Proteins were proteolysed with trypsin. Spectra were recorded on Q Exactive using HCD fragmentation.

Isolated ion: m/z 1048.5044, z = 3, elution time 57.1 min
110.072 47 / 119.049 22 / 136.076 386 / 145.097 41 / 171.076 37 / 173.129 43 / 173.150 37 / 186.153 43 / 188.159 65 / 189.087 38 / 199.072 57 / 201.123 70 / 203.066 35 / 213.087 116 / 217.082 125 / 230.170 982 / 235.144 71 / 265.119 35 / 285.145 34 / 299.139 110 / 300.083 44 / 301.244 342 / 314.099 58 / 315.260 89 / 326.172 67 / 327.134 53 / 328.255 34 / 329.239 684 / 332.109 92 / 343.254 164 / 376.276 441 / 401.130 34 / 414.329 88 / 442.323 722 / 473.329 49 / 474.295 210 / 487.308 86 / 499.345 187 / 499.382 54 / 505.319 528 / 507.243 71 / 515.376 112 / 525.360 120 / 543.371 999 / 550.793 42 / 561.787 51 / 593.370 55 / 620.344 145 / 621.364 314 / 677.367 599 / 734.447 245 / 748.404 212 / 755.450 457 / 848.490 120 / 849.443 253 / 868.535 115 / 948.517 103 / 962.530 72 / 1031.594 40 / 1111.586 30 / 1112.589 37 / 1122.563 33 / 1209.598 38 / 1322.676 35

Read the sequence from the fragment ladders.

Charge 3+ and m/z 1048.5044 put the neutral mass of the precursor at 3142.491 Da.

The y series goes from the C-terminus, and its starting value is water plus a proton (19.018):
y1 376.276: +357.258 = K(+229.16)
y2 505.319: +129.043 = E
y3 620.344: +115.025 = D
y4 677.367: +57.023 = G
y5 748.404: +71.037 = A
y7 948.517: +200.113 = a gap (could be L/I + S, or T + V, in either order)
y8 1111.586: +163.069 = Y
Beyond the last y ion, up to the whole peptide (MH+): 2031.91 = residues not identified by this step

Series: b; read from: N-terminus; start: a proton (1.007):
b1 343.254: +342.247 = L/I with the terminal +229.16
b2 474.295: +131.041 = M
b3 621.364: +147.069 = F
b4 734.447: +113.083 = L/I
b5 848.490: +114.043 = N
b6 962.530: +114.040 = N
b7 1122.563: +160.033 = C(+57.02)
b8 1209.598: +87.035 = S
b9 1322.676: +113.078 = L/I

Joining the ladders at b 1322.676 and y 1111.586: 710.24 = residues not identified by this step

Putting the steps together: (+229.16)-LMFLNNC(+57.02)SL<710.24>Y<200.113>AGDEK(+229.16). This is not a full sequence. Leu and Ile weigh the same, so both are written L.

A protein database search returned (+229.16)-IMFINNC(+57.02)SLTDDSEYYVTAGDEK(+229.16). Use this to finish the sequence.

TDDSEY accounts for the 710.24 gap (calc. 710.240).
VT accounts for the 200.113 gap (calc. 200.116).
Its calculated mass is 3142.488 Da, and the precursor gives 3142.491.

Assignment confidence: 99%
What each peak is: y1 376.276 | y2 505.319 | y3 620.344 | y4 677.367 | y5 748.404 | y7 948.517 | y8 1111.586 | b1 343.254 | b2 474.295 | b3 621.364 | b4 734.447 | b5 848.490 | b6 962.530 | b7 1122.563 | b8 1209.598 | b9 1322.676 | y2-H2O 487.308 | a1 315.260 | a3 593.370 | int TDD-H2O 314.099 | int TDD 332.109 | immonium Y 136.076 | intact tag 230.170 | y8 13C 1112.589